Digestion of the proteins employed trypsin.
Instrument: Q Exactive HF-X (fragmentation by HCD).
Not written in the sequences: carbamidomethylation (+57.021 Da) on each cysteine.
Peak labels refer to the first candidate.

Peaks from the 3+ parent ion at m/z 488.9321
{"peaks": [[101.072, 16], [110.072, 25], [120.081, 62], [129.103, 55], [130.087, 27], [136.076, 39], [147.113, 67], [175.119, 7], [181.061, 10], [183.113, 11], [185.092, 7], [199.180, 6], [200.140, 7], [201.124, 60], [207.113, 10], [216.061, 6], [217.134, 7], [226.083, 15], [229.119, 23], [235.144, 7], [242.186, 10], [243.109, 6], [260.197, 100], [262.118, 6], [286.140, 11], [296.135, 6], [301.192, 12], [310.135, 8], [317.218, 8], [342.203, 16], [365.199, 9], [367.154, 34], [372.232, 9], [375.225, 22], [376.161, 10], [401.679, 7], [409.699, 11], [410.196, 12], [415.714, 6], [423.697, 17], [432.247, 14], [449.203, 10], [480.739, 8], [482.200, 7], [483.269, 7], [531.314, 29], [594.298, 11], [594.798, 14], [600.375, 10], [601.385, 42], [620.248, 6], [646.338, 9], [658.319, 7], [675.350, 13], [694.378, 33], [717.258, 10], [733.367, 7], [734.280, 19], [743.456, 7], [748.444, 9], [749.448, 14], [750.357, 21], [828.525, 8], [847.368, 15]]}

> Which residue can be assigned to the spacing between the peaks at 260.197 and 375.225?
It works out to 115.028, which fits aspartate (D) (residue mass 115.027).

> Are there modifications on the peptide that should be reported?
No reportable modification.

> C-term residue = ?
It is lysine (K).

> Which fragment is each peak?
147.113 y1, 260.197 y2, 375.225 y3, 828.525 y7, 243.109 b2, 376.161 b6^2, 129.103 y1-18, 130.087 y1-17, 242.186 y2-18, 226.083 b2-17, 482.200 b4-18, 620.248 b5-17, 310.135 b5-18^2, 734.280 b6-17, 367.154 b6-18^2, 847.368 b7-17, 423.697 b7-18^2, 594.298 b10-18^2, 101.072 a1, 201.124 LD-28 internal, 229.119 LD internal, 342.203 LLD internal, 110.072 immonium H, 594.798 b10-18^2 iso1

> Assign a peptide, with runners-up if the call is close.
{"QNQEHNILLDIK": 0.99}

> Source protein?
Keratin, type I cytoskeletal 20 (Krt20, Q9D312), residues 356 to 367.

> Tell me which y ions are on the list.
y1, y2, y3 and y7.

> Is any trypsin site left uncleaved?
None present.